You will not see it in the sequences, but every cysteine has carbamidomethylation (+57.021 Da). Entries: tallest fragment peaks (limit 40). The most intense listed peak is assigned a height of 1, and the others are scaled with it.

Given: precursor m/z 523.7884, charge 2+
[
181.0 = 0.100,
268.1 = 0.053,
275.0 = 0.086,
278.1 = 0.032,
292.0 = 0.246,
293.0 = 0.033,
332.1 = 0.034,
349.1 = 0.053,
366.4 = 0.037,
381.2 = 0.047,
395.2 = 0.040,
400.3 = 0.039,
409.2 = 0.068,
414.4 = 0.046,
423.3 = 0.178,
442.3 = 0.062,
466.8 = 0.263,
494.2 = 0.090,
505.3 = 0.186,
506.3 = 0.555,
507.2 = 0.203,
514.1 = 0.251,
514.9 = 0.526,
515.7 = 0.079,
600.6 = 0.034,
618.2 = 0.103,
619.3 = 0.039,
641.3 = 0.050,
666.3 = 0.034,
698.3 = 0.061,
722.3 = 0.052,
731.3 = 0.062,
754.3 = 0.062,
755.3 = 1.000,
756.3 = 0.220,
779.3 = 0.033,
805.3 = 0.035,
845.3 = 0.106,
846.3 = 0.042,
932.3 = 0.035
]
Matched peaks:
m/z 181.0: y1 +R[Label:13C(6)]
m/z 268.1: y2 +S
m/z 381.2: y3 +I
m/z 494.2: y4 +L
m/z 641.3: y5 +F
m/z 698.3: y6 +G
m/z 755.3: y7 +G
m/z 442.3: y8++ +Q
m/z 292.0: b2 +YQ
m/z 349.1: b3 +G
m/z 666.3: b6 +GFL
m/z 779.3: b7 +I
m/z 275.0: b2-NH3
m/z 332.1: b3-NH3
m/z 514.9: precursor-H2O++
m/z 756.3: y7 isotope
Best hit: YQGGFLISR[Label:13C(6)], high, 99%
Modifications: a heavy SILAC label on R9
Precursor mass error: -2.8 ppm
Intensity explained: 51%
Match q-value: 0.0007
Organism: Homo sapiens
Residues whose order the peaks leave open: none

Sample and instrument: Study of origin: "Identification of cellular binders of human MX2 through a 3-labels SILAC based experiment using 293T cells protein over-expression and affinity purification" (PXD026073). The sample comes from Homo sapiens. Conditions of this sample: strain: 293T; material: cell lysate; extract: streptavidin affinity purification. Peptides were generated by digestion with trypsin. The measurements were made on LTQ Orbitrap Velos. Expect fragment mass errors of up to 0.5 m/z.